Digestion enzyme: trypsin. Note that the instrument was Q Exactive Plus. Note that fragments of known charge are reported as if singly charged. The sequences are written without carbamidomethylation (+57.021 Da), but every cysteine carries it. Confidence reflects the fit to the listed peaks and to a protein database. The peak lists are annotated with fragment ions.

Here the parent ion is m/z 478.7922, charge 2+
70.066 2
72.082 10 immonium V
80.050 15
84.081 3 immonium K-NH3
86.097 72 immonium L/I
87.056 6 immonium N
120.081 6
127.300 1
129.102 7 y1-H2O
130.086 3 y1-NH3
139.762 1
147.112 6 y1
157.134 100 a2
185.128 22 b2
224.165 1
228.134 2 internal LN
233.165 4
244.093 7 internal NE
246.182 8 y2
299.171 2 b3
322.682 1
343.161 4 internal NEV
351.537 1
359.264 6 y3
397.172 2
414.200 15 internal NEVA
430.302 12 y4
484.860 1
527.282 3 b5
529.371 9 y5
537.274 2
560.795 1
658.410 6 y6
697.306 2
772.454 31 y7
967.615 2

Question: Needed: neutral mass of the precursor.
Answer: 955.570 Da, which is the difference m/z − 1.00728 multiplied by 2.

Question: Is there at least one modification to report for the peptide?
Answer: None.

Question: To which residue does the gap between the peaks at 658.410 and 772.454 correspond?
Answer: The residue mass of asparagine (N) is 114.043, which matches the gap of 114.044.

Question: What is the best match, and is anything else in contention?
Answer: ALNEVAIVK (confidence 0.99)

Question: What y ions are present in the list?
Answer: y1, y2, y3, y4, y5, y6 and y7.